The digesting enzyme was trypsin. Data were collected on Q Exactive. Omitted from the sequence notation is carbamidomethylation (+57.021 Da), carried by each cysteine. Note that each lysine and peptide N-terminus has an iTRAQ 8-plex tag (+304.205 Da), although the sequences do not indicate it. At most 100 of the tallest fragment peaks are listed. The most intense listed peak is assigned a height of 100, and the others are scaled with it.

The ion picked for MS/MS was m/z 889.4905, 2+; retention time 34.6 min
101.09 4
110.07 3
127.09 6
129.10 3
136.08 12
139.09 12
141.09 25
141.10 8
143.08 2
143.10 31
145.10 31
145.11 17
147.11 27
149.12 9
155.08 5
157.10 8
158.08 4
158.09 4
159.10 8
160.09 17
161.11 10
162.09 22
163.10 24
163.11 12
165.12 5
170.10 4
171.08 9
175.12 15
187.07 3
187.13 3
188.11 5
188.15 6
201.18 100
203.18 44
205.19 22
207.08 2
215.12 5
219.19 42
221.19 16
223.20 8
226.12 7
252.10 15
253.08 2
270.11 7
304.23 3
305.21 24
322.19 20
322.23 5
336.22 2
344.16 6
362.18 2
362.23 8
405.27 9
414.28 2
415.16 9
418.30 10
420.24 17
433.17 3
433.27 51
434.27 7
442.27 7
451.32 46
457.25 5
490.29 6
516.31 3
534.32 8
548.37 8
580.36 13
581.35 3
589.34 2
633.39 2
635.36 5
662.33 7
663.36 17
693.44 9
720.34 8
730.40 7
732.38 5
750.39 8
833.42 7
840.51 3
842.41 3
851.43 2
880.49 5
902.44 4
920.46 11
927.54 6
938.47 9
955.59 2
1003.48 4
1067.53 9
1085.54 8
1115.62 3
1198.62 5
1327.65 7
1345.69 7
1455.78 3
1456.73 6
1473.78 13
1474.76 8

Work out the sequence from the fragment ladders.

Taking the precursor at m/z 889.4905 with its charge of 2+, we get a neutral mass of 1776.966 Da.

y-ion ladder, read starting at the C-terminus, from H2O plus a proton (19.018):
y1 451.32: +432.30 = K(+304.21)
y2 580.36: +129.04 = E
y3 693.44: +113.08 = L/I
y4 840.51: +147.07 = F
y5 927.54: +87.03 = S
y7 1115.62: +188.08 = a gap consistent with G + M, or S + T
From the last y ion up to MH+: 662.35 = an unresolved gap

b-ion series, N-terminus onward, starting at 1.007 (a proton):
b1 433.27: +432.26 = Q with the terminal +304.21
b2 534.32: +101.05 = T
b3 663.36: +129.04 = E
b4 750.39: +87.03 = S
b5 851.43: +101.04 = T
b6 938.47: +87.04 = S
b7 1085.54: +147.07 = F
b8 1198.62: +113.08 = L/I
b9 1327.65: +129.03 = E
From the final b ion to the whole peptide (MH+ minus water): 432.31 = K(+304.21)

The assignment is QTESTSFLEK, and calculation gives its mass as 1776.972 Da. Telling L from I takes more than these masses.

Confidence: confident
Fragment assignments: cleaved tag (305.21), a1+ (405.27), b1+ (433.27), y1+ (451.32), b2-H2O+ (516.31), b2+ (534.32), y2+ (580.36), a3+ (635.36), b3+ (663.36), y3+ (693.44), b4-H2O+ (732.38), b4+ (750.39), b5-H2O+ (833.42), y4+ (840.51), b5+ (851.43), p-H2O++ (880.49), b6-H2O+ (920.46), y5+ (927.54), b6+ (938.47), b7-H2O+ (1067.53), b7+ (1085.54), y7+ (1115.62), b8+ (1198.62), b9+ (1327.65)